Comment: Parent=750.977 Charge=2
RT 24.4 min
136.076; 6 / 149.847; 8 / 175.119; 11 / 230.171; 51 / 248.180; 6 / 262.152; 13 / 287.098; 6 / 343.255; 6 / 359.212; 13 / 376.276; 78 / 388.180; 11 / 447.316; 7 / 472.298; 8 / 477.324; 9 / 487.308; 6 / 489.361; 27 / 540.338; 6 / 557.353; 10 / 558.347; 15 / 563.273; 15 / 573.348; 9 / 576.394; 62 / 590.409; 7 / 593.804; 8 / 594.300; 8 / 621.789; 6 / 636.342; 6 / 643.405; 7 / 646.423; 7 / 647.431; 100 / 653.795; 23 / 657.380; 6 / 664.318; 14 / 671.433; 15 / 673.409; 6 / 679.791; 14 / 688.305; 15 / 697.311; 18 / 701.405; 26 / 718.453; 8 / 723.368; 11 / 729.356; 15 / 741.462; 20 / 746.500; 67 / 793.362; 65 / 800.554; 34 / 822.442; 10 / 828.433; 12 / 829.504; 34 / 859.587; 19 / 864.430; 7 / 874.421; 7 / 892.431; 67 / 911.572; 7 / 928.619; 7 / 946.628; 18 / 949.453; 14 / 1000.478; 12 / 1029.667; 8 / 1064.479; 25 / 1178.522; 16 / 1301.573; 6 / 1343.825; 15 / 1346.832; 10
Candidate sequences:
1. (+229.16)-ELTQPLLTK(+229.16) [99%]
PTMs: a TMT 6/10/11-plex tag on the N-terminus and a TMT 6/10/11-plex tag on K9; Formula: C63[13C]8H123N13[15N]2O19; Explained intensity: 22%; Backbone bonds with an ion: 7 of 8; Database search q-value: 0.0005; From protein: Amino acid transporter transmembrane domain-containing protein (CHLRE_06g264450v5, A0A2K3DMY8); Location: 443-451
Ion assignments:
136.076; 6 (?) / 149.847; 8 (?) / 175.119; 11 (?) / 230.171; 51 (whole tag) / 248.180; 6 (?) / 262.152; 13 (?) / 287.098; 6 (?) / 343.255; 6 (?) / 359.212; 13 (b1) / 376.276; 78 (y1) / 388.180; 11 (?) / 447.316; 7 (?) / 472.298; 8 (b2) / 477.324; 9 (y2) / 487.308; 6 (?) / 489.361; 27 (?) / 540.338; 6 (?) / 557.353; 10 (?) / 558.347; 15 (?) / 563.273; 15 (?) / 573.348; 9 (b3) / 576.394; 62 (?) / 590.409; 7 (y3) / 593.804; 8 (?) / 594.300; 8 (?) / 621.789; 6 (?) / 636.342; 6 (?) / 643.405; 7 (?) / 646.423; 7 (?) / 647.431; 100 (?) / 653.795; 23 (?) / 657.380; 6 (?) / 664.318; 14 (?) / 671.433; 15 (?) / 673.409; 6 (a4) / 679.791; 14 (?) / 688.305; 15 (?) / 697.311; 18 (?) / 701.405; 26 (b4) / 718.453; 8 (?) / 723.368; 11 (?) / 729.356; 15 (?) / 741.462; 20 (?) / 746.500; 67 (?) / 793.362; 65 (?) / 800.554; 34 (y5) / 822.442; 10 (?) / 828.433; 12 (?) / 829.504; 34 (?) / 859.587; 19 (?) / 864.430; 7 (?) / 874.421; 7 (?) / 892.431; 67 (?) / 911.572; 7 (y6-NH3) / 928.619; 7 (y6) / 946.628; 18 (?) / 949.453; 14 (?) / 1000.478; 12 (?) / 1029.667; 8 (y7) / 1064.479; 25 (?) / 1178.522; 16 (?) / 1301.573; 6 (?) / 1343.825; 15 (?) / 1346.832; 10 (?)
Looks chimeric with: (+229.16)-DAM(+15.99)TEVGDNQSLVASLK(+229.16), charge 3, m/z 751.40; its peaks: 489.36 [y2], 563.27 [b3], 576.39 [y3], 647.43 [y4], 664.32 [b4], 746.50 [y5], 793.36 [b5], 859.59 [y6], 892.43 [b6], 949.45 [b7], 1064.48 [b8], 1178.52 [b9]

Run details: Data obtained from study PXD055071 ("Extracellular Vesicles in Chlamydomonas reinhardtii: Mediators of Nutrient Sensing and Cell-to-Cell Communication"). This sample is of Chlamydomonas reinhardtii origin. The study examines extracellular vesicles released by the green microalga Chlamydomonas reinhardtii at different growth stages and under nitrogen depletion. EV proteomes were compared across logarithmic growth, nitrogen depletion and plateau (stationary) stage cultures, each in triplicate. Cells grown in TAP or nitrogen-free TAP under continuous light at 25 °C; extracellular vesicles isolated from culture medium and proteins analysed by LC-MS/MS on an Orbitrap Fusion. Conditions of this sample: material: extracellular vesicles from culture medium. The enzyme used for digestion was trypsin. MS2 spectra: HCD, acquired on Orbitrap Fusion.